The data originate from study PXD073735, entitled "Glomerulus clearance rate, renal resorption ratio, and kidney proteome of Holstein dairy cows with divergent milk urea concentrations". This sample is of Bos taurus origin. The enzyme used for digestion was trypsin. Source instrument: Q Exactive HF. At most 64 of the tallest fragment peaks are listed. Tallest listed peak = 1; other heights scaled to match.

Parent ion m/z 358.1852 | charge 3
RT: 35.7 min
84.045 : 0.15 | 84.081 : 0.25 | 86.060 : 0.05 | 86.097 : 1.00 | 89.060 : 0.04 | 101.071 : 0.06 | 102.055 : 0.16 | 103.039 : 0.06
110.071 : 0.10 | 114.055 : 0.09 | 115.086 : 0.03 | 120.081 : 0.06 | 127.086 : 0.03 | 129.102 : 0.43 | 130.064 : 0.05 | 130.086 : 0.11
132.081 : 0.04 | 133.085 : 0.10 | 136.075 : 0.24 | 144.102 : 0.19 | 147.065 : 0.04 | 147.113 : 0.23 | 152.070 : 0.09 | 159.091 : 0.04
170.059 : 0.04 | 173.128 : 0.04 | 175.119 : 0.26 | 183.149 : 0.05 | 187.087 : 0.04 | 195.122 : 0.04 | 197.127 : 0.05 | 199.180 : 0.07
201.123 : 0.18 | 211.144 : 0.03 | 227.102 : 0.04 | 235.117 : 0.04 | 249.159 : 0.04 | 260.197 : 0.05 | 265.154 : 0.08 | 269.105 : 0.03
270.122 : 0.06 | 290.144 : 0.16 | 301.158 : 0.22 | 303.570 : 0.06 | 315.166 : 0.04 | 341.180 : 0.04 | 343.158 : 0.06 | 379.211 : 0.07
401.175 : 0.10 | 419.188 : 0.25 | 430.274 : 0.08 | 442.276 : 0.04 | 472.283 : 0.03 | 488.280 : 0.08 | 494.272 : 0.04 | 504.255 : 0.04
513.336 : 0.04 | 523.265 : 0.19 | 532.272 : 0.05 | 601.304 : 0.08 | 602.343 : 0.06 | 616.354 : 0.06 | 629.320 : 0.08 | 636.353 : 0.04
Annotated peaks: immonium E-H2O at 84.045, immonium K-NH3 at 84.081, immonium L/I at 86.097, a1+ at 102.055, immonium W at 159.091, y1+ at 175.119, y2+ at 290.144, y5++ at 315.166, y6++ at 379.211, y3-H2O+ at 401.175, y3+ at 419.188, b4-H2O+ at 523.265, y4+ at 532.272, y5+ at 629.320, b5-H2O+ at 636.353
Assignment: EWKPLEDR (high)
Elemental formula: C48H73N13O15 | Theoretical neutral mass: 1071.5349 Da | Explained intensity: 42% | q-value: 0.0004 | Observed mass: 1071.534 Da